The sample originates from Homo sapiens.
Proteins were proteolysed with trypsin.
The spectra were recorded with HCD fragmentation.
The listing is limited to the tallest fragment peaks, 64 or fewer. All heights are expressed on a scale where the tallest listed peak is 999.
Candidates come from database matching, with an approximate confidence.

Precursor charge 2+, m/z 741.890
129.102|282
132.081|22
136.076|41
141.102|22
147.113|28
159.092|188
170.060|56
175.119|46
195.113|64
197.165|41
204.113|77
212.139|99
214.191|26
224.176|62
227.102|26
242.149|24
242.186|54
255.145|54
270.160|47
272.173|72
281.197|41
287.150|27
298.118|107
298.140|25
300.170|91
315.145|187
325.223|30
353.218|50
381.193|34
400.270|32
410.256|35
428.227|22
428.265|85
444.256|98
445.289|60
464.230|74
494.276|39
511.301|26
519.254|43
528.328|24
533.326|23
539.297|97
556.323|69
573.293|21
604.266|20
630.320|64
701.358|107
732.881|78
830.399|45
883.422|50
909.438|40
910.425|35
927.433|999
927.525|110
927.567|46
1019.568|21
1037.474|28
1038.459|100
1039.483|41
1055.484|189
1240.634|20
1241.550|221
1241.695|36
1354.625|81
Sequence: KLWQPEAGEATPR, probability 99%
Modifications: none | Elemental formula: C66H103N19O20 | Calculated monoisotopic mass: 1481.7627 Da | Matched intensity: 30% | From protein: PML-RARA-regulated adapter molecule 1 (PRAM1, Q96QH2) | Protein positions: 191-203 | Precursor neutral mass: 1481.765 Da | Residues whose order the peaks leave open: K1-L2, A10-T11
Annotation: 159.092: imm(W); 175.119: y1; 214.191: a2; 224.176: b2-H2O; 242.186: b2; 255.145: y2-NH3; 272.173: y2; 298.140: int PEA; 400.270: a3; 410.256: b3-H2O; 428.227: int LWQ; 428.265: b3; 444.256: y4; 464.230: y9^2+; 519.254: y10-H2O^2+; 528.328: a4; 539.297: b4-NH3; 556.323: b4; 573.293: y5; 630.320: y6; 701.358: y7; 732.881: p-H2O^2+; 830.399: y8; 909.438: y9-H2O; 910.425: y9-NH3